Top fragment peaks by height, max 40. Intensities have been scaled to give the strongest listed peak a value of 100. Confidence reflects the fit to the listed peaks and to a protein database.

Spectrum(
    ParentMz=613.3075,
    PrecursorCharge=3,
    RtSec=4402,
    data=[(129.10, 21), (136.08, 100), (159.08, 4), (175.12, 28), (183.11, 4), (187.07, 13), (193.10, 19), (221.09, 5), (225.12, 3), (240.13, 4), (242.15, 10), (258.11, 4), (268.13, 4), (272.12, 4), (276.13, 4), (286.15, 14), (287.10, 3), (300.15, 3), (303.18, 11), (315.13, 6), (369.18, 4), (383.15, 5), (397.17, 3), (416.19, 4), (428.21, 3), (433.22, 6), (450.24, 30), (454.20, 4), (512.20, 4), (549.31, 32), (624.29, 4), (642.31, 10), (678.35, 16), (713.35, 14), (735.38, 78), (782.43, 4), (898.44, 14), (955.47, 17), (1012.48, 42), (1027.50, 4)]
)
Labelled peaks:
mz,ion
175.12,y1
303.18,y2
450.24,y3
549.31,y4
678.35,y5
735.38,y6
898.44,y7
955.47,y8
1012.48,y9
242.15,b2
428.21,b4
642.31,b6
713.35,b7
286.15,y2-NH3
433.22,y3-NH3
225.12,b2-NH3
624.29,b6-H2O
159.08,internal-EG-CO
187.07,internal-EG
193.10,internal-GY-CO
221.09,internal-GY
258.11,internal-QE
272.12,internal-GVD
276.13,internal-FQ
300.15,internal-DAL
315.13,internal-QEG
136.08,immonium Y
Interpretation: IQEGVDALGGYGEVFQR (prob. 0.99)
Mods: none
Elemental formula: C81H124N22O27
Error: +0.0 ppm
Backbone bonds with an ion: 13 of 16
Stretches of unproven order: I1-Q2, E3-G4, V5-D6

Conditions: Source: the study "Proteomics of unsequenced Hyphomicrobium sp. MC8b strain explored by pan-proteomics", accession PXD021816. Sampled organism(s): Hyphomicrobium sp. MC8b. Recorded for this sample: strain: MC8b; material: cells; medium: mineral minimal medium; time: exponential phase; genome: PRJEB40967. The protease used was trypsin. Instrument = Q Exactive HF.